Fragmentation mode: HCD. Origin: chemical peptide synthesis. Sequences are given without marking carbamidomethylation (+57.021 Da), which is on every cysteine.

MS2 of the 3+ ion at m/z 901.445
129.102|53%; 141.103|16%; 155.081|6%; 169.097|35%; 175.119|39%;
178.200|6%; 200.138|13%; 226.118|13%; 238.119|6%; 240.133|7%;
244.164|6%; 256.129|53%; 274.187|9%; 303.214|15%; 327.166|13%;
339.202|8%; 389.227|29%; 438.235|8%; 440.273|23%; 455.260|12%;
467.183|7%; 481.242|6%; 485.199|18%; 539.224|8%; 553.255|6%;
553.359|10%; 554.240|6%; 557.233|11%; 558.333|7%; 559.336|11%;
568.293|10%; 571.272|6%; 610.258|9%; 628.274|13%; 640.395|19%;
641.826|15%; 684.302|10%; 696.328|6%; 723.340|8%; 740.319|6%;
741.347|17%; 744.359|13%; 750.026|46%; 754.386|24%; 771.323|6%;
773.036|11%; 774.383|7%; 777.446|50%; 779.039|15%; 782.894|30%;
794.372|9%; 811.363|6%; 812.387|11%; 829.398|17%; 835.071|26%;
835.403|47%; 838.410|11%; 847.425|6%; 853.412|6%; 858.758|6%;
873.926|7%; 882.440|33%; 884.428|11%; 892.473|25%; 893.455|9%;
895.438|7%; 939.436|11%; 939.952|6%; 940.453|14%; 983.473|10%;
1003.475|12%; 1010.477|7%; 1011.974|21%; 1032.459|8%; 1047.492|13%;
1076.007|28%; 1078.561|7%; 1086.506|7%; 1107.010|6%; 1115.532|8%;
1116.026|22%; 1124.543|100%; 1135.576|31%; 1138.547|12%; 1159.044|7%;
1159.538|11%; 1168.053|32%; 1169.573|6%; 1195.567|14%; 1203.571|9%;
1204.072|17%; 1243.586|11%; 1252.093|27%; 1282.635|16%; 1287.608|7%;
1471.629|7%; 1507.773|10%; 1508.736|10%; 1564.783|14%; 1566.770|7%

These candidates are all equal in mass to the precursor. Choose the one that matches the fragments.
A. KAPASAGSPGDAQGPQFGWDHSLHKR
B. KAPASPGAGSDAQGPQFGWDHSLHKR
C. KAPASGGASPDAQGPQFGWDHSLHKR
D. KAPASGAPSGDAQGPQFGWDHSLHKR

(B)

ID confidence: secure
Annotated peaks: 141.103 is int(AP-CO), 155.081 is int(PG), 169.097 is int(AP), 175.119 is y1, 200.138 is b2, 226.118 is int(PQ), 238.119 is int(PAS-H2O), 240.133 is int(APA), 256.129 is int(PAS), 303.214 is y2, 327.166 is int(APAS), 389.227 is y6^2, 438.235 is b5-NH3, 440.273 is y3, 455.260 is b5, 481.242 is int(PASPGA), 485.199 is int(PGAGSD), 553.359 is y4, 568.293 is y9^2, 640.395 is y5, 641.826 is y10^2, 754.386 is y12^2, 774.383 is y13-NH3^2, 777.446 is y6, 782.894 is y13^2, 835.071 is y24^3, 835.403 is y24^3 isotope, 838.410 is y14-NH3^2, 873.926 is y15-NH3^2, 882.440 is y15^2, 892.473 is y7, 895.438 is p-H2O^3, 939.436 is b11, 939.952 is y16^2, 983.473 is y17^2, 1003.475 is y18-NH3^2, 1010.477 is b12, 1011.974 is y18^2, 1047.492 is y19^2, 1076.007 is y20^2, 1078.561 is y8, 1115.532 is y21-H2O^2, 1116.026 is y21-NH3^2, 1124.543 is y21^2, 1135.576 is y9, 1138.547 is b13, 1159.044 is y22-H2O^2, 1159.538 is y22-NH3^2, 1168.053 is y22^2, 1195.567 is b14, 1203.571 is y23^2, 1204.072 is y23^2 isotope, 1243.586 is y24-NH3^2, 1252.093 is y24^2, 1282.635 is y10, 1287.608 is y25^2, 1507.773 is y12, 1564.783 is y13